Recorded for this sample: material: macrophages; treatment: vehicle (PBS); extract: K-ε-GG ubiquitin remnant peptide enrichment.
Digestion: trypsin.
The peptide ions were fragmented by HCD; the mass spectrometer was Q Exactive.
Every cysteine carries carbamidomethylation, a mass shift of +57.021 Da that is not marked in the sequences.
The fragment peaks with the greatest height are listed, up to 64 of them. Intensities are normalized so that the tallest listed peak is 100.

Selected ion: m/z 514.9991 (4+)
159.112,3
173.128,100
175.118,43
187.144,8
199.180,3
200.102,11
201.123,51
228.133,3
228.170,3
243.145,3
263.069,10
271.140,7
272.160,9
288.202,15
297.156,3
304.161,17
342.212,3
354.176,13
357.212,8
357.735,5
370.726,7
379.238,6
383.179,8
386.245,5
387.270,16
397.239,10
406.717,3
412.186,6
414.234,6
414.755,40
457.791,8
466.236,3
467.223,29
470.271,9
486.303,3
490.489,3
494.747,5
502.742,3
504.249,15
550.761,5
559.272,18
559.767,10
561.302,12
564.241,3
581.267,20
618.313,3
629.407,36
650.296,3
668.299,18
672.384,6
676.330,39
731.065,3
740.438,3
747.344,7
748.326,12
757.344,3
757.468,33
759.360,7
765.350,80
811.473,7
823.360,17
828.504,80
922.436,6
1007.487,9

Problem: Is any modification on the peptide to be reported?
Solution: Yes, the peptide is modified: oxidation on M7 and a diglycine remnant of ubiquitin on K10.

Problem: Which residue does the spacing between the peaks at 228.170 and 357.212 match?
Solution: Observed 129.042, residue mass 129.043, matched to glutamate (E).

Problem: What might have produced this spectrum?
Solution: KVEGFDM[+15.9949]VQK[+114.0429]PSNYER - 0.99

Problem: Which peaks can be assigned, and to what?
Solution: y1 = 175.118 | y2 = 304.161 | y3 = 467.223 | y4 = 581.267 | y5 = 668.299 | y6 = 765.350 | y6^2 = 383.179 | y7 = 1007.487 | y7^2 = 504.249 | b2 = 228.170 | b3 = 357.212 | b4 = 414.234 | b5 = 561.302 | b6 = 676.330 | b7 = 823.360 | b7^2 = 412.186 | b8 = 922.436 | y4-NH3 = 564.241 | y6-H2O = 747.344 | y6-NH3 = 748.326 | y8-H2O^2 = 559.272 | y8-NH3^2 = 559.767 | internal-VQ = 228.133 | internal-DM[+15.9949] = 263.069 | internal-VQK[+114.0429] = 470.271